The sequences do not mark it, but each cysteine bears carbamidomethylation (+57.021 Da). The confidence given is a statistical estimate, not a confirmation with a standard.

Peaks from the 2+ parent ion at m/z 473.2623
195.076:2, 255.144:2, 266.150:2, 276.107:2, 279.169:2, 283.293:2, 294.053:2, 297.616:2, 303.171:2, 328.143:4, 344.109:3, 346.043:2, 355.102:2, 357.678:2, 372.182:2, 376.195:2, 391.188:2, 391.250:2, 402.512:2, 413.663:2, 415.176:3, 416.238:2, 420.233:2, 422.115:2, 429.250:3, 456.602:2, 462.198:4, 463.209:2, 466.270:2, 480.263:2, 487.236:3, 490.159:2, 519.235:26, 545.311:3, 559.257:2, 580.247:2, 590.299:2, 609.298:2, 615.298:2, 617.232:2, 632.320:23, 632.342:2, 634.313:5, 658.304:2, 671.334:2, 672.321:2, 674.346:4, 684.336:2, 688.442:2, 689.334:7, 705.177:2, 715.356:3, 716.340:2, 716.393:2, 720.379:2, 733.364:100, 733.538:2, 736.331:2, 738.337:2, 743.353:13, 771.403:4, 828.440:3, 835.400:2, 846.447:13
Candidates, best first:
- VITLSCPR	0.99
Modifications: only the fixed ones; Share of listed intensity explained: 61%; Backbone bonds with an ion: 6 of 7; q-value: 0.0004; Precursor neutral mass: 944.510 Da; Residues whose order the peaks leave open: S5-C6
Ion assignments:
195.076:2 "unknown", 255.144:2 "y2-NH3", 266.150:2 "unknown", 276.107:2 "unknown", 279.169:2 "unknown", 283.293:2 "unknown", 294.053:2 "unknown", 297.616:2 "unknown", 303.171:2 "unknown", 328.143:4 "unknown", 344.109:3 "unknown", 346.043:2 "unknown", 355.102:2 "unknown", 357.678:2 "unknown", 372.182:2 "unknown", 376.195:2 "unknown", 391.188:2 "unknown", 391.250:2 "unknown", 402.512:2 "unknown", 413.663:2 "unknown", 415.176:3 "y3-NH3", 416.238:2 "unknown", 420.233:2 "unknown", 422.115:2 "unknown", 429.250:3 "unknown", 456.602:2 "unknown", 462.198:4 "internal TLSC", 463.209:2 "unknown", 466.270:2 "unknown", 480.263:2 "unknown", 487.236:3 "unknown", 490.159:2 "unknown", 519.235:26 "y4", 545.311:3 "unknown", 559.257:2 "unknown", 580.247:2 "unknown", 590.299:2 "unknown", 609.298:2 "unknown", 615.298:2 "y5-NH3", 617.232:2 "unknown", 632.320:23 "y5", 632.342:2 "unknown", 634.313:5 "unknown", 658.304:2 "unknown", 671.334:2 "unknown", 672.321:2 "unknown", 674.346:4 "b6", 684.336:2 "unknown", 688.442:2 "unknown", 689.334:7 "unknown", 705.177:2 "unknown", 715.356:3 "y6-H2O", 716.340:2 "y6-NH3", 716.393:2 "unknown", 720.379:2 "unknown", 733.364:100 "y6", 733.538:2 "unknown", 736.331:2 "unknown", 738.337:2 "unknown", 743.353:13 "unknown", 771.403:4 "b7", 828.440:3 "y7-H2O", 835.400:2 "unknown", 846.447:13 "y7"

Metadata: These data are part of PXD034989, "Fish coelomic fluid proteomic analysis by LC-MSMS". Digestion enzyme: trypsin. Which instrument? timsTOF Pro.